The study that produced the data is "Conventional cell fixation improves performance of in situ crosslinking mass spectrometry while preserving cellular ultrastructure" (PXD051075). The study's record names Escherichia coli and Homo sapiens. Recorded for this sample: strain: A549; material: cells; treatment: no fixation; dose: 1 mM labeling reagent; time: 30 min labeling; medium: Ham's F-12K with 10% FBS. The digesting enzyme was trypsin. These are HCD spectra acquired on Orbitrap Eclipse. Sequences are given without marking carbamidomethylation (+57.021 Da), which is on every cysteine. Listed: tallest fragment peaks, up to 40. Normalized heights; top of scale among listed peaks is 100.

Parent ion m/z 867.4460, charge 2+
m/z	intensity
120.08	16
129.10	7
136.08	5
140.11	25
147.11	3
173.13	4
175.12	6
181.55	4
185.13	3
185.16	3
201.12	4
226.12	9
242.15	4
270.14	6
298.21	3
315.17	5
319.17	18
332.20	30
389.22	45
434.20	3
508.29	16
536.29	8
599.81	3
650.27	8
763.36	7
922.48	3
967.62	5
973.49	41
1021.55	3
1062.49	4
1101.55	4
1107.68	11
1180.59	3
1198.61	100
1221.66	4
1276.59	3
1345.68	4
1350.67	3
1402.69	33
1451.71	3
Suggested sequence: FK[Propionyl]GFPQPILSEDGSR - highly likely
Modifications: propionylation on K2
Calculated mass: 1732.8784 Da
Precursor error: -0.6 ppm
Share of listed intensity explained: 79%
From protein: Myoferlin (MYOF, Q9NZM1)
Position in protein: 1683-1697
Species: Homo sapiens
Matched peaks: {"120.08": "imm(F)", "173.13": "internal LS-CO", "175.12": "y1", "201.12": "internal LS", "226.12": "internal PQ", "242.15": "internal K[Propionyl]G", "315.17": "b2-NH3", "319.17": "y3", "332.20": "b2", "389.22": "b3", "434.20": "y4", "508.29": "a4", "536.29": "b4", "599.81": "y11++", "650.27": "y6", "763.36": "y7", "973.49": "y9", "1101.55": "y10", "1180.59": "y11-H2O", "1198.61": "y11", "1345.68": "y12", "1402.69": "y13"}